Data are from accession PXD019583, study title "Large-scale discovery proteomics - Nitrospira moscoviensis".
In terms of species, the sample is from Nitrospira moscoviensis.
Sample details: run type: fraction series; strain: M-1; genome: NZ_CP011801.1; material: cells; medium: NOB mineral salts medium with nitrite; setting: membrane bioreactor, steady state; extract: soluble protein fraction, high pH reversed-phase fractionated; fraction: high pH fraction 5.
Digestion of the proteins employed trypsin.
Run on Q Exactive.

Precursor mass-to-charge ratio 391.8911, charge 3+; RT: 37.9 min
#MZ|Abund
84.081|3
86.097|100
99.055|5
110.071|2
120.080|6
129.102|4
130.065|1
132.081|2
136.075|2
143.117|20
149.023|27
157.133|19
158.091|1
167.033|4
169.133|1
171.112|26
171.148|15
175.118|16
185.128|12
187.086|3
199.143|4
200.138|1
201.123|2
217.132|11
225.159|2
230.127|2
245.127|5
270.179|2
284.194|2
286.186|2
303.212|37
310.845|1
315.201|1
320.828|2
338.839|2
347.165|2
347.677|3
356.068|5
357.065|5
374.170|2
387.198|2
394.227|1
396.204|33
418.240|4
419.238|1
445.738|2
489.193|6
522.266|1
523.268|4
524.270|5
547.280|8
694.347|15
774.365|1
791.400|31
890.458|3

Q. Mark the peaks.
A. {"y(1)": 175.118, "y(2)": 303.212, "y(3)": 418.240, "y(4)": 547.280, "y(5)": 694.347, "y(5)(2+)": 347.677, "y(6)": 791.400, "y(6)(2+)": 396.204, "y(7)(2+)": 445.738, "b(2)": 185.128, "b(3)": 284.194, "y(1)-NH3": 158.091, "y(2)-NH3": 286.186, "y(6)-H2O(2+)": 387.198, "a(2)": 157.133, "int. AV-CO": 143.117, "int. AV": 171.112, "int. VV-CO": 171.148, "int. VV": 199.143, "int. PF-CO": 217.132, "int. PF": 245.127, "int. AVV": 270.179, "int. PFE": 374.170, "int. PFED": 489.193, "imm. K-NH3": 84.081, "imm. L/I": 86.097, "imm. F": 120.080}

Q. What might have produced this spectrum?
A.
* IAVVPFEDKR (prob. 99%)

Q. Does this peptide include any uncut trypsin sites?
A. The missed-cleavage count is 1, with no cut after K9.